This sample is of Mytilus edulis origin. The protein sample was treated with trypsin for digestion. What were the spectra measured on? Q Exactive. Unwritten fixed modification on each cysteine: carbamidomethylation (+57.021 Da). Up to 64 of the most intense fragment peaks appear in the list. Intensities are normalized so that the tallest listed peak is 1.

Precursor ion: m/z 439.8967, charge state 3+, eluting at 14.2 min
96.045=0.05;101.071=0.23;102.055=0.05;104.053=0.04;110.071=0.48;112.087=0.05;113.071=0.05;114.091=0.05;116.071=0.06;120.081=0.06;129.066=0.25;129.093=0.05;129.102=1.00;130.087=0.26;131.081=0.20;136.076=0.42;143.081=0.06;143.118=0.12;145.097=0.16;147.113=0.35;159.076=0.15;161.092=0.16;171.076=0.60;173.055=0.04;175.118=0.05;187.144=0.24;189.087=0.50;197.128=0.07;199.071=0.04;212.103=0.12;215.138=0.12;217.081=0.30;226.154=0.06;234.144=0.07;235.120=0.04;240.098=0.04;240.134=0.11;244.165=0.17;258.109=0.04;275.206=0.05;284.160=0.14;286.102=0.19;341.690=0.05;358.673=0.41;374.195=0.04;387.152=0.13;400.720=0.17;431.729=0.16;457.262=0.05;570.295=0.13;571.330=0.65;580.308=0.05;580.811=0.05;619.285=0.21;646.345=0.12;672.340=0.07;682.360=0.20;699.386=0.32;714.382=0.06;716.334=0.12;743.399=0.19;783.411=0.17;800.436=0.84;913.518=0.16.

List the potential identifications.
TDSTITQGNRPK
How sure: 99%

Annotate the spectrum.
101.07: imm. Q | 112.09: imm. R-17 | 129.10: y1-18 | 130.09: y1-17 | 147.11: y1 | 187.14: internal TI-28 | 189.09: a2 | 197.13: internal TI-18 | 199.07: b2-18 | 215.14: internal TI | 217.08: b2 | 226.15: y2-18 | 244.17: y2 | 286.10: b3-18 | 387.15: b4-18 | 400.72: y7(2+) | 457.26: y8(2+) | 571.33: y5 | 619.29: b6 | 682.36: y6-17 | 699.39: y6 | 783.41: y7-17 | 800.44: y7 | 913.52: y8

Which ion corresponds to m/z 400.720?
The signal at m/z 400.720 is annotated y7(2+): the last 7 residues (TQGNRPK), charge 2+.

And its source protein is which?
Uncharacterized protein (MEDL_66464, A0A8S3VBB8), residues 244 to 255.